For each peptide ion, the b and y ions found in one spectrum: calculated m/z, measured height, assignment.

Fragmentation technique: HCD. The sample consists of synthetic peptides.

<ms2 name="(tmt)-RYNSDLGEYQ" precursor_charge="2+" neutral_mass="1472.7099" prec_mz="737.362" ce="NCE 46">
<mz>147.076 310.140 386.271 433.222 489.764 518.275 549.335 582.796 663.378 750.410 865.437 978.521 1035.542 1164.585</mz>
<y>62 11 16 100 4 7 5 1 4 5 28 3 4 1</y>
<ion>"y1" "y2" "b1" "b5++" "b6++" "b7++" "b2" "b8++" "b3" "b4" "b5" "b6" "b7" "b8"</ion>
</ms2>

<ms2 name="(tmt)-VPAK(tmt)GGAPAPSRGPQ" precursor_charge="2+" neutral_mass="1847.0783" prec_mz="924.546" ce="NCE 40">
<mz>147.076 244.129 301.151 329.239 426.291 497.328 520.337 604.382 641.337 711.904 760.431 774.475 809.426 851.512 854.586 937.485 968.629 994.506 1039.666 1207.756 1351.764 1422.802 1519.854</mz>
<y>6 22 8 100 4 7 10 11 15 4 61 6 27 13 6 8 5 21 8 3 5 3 55</y>
<ion>"y1" "y2" "y3" "b1" "b2" "b3" "b7++" "b9++" "y6" "y13++" "y14++" "b12++" "y8" "b14++" "b4" "y10" "b6" "y11" "b7" "b9" "y12" "y13" "y14"</ion>
</ms2>

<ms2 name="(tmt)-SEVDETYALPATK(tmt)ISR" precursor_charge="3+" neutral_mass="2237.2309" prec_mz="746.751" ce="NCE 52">
<mz>175.119 262.151 317.202 375.235 446.245 501.319 545.313 660.340 732.493 789.383 890.430 904.578 1001.630 1053.494</mz>
<y>30 10 39 6 89 3 33 100 1 41 16 1 8 2</y>
<ion>"y1" "y2" "b1" "y3" "b2" "y7++" "b3" "b4" "y4" "b5" "b6" "y6" "y7" "b7"</ion>
</ms2>

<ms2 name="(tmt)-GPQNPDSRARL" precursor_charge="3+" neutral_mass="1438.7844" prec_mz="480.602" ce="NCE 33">
<mz>287.192 301.690 359.240 407.730 512.303 577.307 602.373 626.346 838.426</mz>
<y>6 100 2 3 10 2 1 8 19</y>
<ion>"b1" "y5++" "y3" "y7++" "b3" "y10++" "y5" "b4" "b6"</ion>
</ms2>

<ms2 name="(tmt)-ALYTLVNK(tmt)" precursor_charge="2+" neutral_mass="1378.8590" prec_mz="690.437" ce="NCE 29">
<mz>301.207 376.276 414.291 490.319 540.337 577.355 589.387 678.402 702.471 791.486 803.519 890.555 966.582 1004.598 1079.666</mz>
<y>96 36 100 91 2 86 84 63 55 70 97 75 97 24 57</y>
<ion>"b1" "y1" "b2" "y2" "y7++" "b3" "y3" "b4" "y4" "b5" "y5" "b6" "y6" "b7" "y7"</ion>
</ms2>

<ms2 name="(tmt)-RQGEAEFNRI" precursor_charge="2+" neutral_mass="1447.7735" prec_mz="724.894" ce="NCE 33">
<mz>288.203 386.271 402.246 450.740 514.330 524.275 549.314 571.351 581.296 659.347 678.357 700.394 749.394 900.474 935.458 1047.542 1063.517 1161.585</mz>
<y>5 32 3 6 5 3 39 3 8 100 3 32 33 27 10 2 25 8</y>
<ion>"y2" "b1" "y3" "b6++" "b2" "b7++" "y4" "b3" "b8++" "b9++" "y5" "b4" "y6" "b6" "y8" "b7" "y9" "b8"</ion>
</ms2>

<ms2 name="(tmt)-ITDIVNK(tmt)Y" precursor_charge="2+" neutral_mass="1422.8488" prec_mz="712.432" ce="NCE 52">
<mz>343.254 444.302 539.339 559.329 653.382 672.413 752.450 771.481</mz>
<y>21 11 4 100 4 8 1 2</y>
<ion>"b1" "b2" "y2" "b3" "y3" "b4" "y4" "b5"</ion>
</ms2>

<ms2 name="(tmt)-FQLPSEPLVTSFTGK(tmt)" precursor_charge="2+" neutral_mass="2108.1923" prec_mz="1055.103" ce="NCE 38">
<mz>376.276 377.239 433.297 505.297 534.345 618.381 681.413 715.434 768.445 802.466 869.493 931.509 968.561 1028.561 1081.646 1141.646 1178.698 1240.714 1307.741 1394.773 1491.826 1604.910</mz>
<y>9 35 18 100 17 45 8 1 13 4 18 14 7 1 1 3 16 2 2 1 12 2</y>
<ion>"y1" "b1" "y2" "b2" "y3" "b3" "y4" "b4" "y5" "b5" "y6" "b6" "y7" "b7" "y8" "b8" "y9" "b9" "y10" "y11" "y12" "y13"</ion>
</ms2>

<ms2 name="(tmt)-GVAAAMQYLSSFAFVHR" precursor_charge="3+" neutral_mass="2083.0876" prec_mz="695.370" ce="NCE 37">
<mz>175.119 287.192 312.178 315.180 386.260 388.714 411.246 457.297 475.746 528.334 558.315 599.371 629.352 730.412 776.420 858.471 863.452 950.484 1021.534 1063.568 1134.618 1226.632 1354.690</mz>
<y>15 1 7 1 4 1 5 9 1 31 10 100 15 33 12 49 19 55 10 24 1 14 3</y>
<ion>"y1" "b1" "y2" "y5++" "b2" "y6++" "y3" "b3" "y8++" "b4" "y4" "b5" "y5" "b6" "y6" "b7" "y7" "y8" "b8" "y9" "b9" "y10" "y11"</ion>
</ms2>

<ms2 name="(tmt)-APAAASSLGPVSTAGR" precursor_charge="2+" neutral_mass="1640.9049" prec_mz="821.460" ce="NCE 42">
<mz>175.119 232.140 301.207 303.178 398.260 404.225 469.297 491.257 540.334 590.326 611.371 671.360 687.378 698.403 744.400 785.435 857.484 898.520 944.516 955.541 1031.548 1102.585 1173.622 1244.659 1341.712</mz>
<y>30 8 100 11 10 8 21 11 23 2 15 2 12 11 22 15 8 6 7 14 10 9 8 5 28</y>
<ion>"y1" "y2" "b1" "y3" "b2" "y4" "b3" "y5" "b4" "y6" "b5" "y15++" "y7" "b6" "y8" "b7" "y9" "b8" "y10" "b9" "y11" "y12" "y13" "y14" "y15"</ion>
</ms2>

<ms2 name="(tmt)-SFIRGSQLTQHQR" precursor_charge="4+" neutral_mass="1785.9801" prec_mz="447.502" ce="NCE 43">
<mz>175.119 220.622 303.178 317.202 367.232 395.742 439.258 440.236 464.271 503.288 559.830 568.295 577.355 610.353 669.343 877.509 1005.568</mz>
<y>76 14 44 26 18 9 37 47 33 100 7 24 14 5 15 3 3</y>
<ion>"y1" "y3++" "y2" "b1" "b4++" "b5++" "b6++" "y3" "b2" "b7++" "b8++" "y4" "b3" "b9++" "y5" "b6" "b7"</ion>
</ms2>